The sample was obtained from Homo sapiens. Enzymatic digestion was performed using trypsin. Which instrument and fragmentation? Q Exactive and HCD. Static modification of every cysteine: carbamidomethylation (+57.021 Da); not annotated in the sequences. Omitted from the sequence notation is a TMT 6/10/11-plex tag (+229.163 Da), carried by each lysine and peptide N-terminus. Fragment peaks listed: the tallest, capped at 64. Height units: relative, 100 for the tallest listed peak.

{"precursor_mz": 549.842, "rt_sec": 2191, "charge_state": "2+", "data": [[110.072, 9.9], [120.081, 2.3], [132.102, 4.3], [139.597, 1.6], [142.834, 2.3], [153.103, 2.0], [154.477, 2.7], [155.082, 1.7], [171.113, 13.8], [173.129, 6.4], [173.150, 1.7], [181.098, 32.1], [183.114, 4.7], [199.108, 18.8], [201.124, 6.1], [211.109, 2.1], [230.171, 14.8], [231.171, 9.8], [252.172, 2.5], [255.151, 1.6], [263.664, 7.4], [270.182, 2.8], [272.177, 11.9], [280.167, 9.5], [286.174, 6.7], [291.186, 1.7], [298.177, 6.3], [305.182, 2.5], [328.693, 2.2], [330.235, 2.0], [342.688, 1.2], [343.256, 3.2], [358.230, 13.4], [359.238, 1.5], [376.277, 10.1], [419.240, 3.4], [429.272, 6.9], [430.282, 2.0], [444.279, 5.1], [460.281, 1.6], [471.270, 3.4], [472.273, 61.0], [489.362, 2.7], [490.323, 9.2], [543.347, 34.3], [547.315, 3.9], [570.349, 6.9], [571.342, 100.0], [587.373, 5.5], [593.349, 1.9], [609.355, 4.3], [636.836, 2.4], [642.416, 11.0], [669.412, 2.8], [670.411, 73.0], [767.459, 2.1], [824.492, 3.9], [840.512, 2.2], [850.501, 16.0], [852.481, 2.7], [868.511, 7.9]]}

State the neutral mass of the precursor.
1097.669 Da, which is the difference m/z − 1.00728 multiplied by 2.

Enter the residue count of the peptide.
Residues: 8.

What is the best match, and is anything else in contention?
  QNVVPTVL (confidence 0.99)

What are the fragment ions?
132.10 y1 | 171.11 internal PT-CO | 173.13 internal TV-CO | 181.10 internal PT-H2O | 183.11 internal TV-H2O | 199.11 internal PT | 201.12 internal TV | 230.17 whole tag | 231.17 y2 | 280.17 internal VPT-H2O | 298.18 internal VPT | 330.24 a1 | 358.23 b1 | 429.27 y4 | 444.28 a2 | 472.27 b2 | 543.35 a3 | 571.34 b3 | 642.42 a4 | 670.41 b4 | 767.46 b5 | 840.51 a6 | 850.50 b6-H2O | 868.51 b6

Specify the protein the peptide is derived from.
Collagen alpha-2(VI) chain (COL6A2, P12110), residues 967 to 974.

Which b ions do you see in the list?
b1, b2, b3, b4, b5 and b6.

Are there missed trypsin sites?
No, none.

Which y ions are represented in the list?
y1, y2 and y4.